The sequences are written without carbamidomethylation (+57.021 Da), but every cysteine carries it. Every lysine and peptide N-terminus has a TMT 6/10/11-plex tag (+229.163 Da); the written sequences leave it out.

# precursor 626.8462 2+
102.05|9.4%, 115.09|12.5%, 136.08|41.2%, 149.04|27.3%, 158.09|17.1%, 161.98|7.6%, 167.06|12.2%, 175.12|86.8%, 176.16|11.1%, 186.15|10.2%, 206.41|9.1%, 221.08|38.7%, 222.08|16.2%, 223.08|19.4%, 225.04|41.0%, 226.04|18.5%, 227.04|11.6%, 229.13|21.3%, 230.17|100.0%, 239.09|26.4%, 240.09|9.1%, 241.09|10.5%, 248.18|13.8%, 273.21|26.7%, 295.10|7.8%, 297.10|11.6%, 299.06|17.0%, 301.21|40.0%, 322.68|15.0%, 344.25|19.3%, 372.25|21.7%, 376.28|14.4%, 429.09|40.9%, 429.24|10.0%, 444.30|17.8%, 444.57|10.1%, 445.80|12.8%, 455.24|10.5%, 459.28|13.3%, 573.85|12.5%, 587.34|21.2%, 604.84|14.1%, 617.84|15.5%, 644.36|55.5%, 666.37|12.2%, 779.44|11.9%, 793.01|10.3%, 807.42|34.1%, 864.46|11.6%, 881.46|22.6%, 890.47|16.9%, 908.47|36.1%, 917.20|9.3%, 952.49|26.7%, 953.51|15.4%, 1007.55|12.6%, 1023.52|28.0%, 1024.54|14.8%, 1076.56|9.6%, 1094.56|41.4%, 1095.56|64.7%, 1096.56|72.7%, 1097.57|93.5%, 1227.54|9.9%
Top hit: AASQGYTVAR (prob. 99%)
PTMs: only the fixed ones
Molecular formula: C51[13C]4H90N15[15N]O17
Error: +0.3 ppm
Share of listed intensity explained: 42%
Cleavages seen: 9 of 9
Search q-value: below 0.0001
Residues the ladder does not order: none
Peak annotations: 175.12 y1, 666.37 y6, 881.46 y8, 952.49 y9, 301.21 b1, 372.25 b2, 459.28 b3, 587.34 b4, 644.36 b5, 807.42 b6, 908.47 b7, 1007.55 b8, 158.09 y1-NH3, 229.13 y2-NH3, 429.24 y4-NH3, 890.47 b7-H2O, 273.21 a1, 344.25 a2, 617.84 precursor-H2O++, 136.08 immonium Y, 230.17 tag ion

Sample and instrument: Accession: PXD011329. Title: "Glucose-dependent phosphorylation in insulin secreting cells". Source species: Rattus norvegicus. Sample conditions: strain: INS-1E; material: cell lysate; medium: Krebs-Ringer bicarbonate HEPES buffer; multiplexed conditions: high glucose 16.7 mM and low glucose 2.5 mM at 5, 30 and 60 min. Protease for the digest: trypsin. MS instrument: LTQ Orbitrap Elite.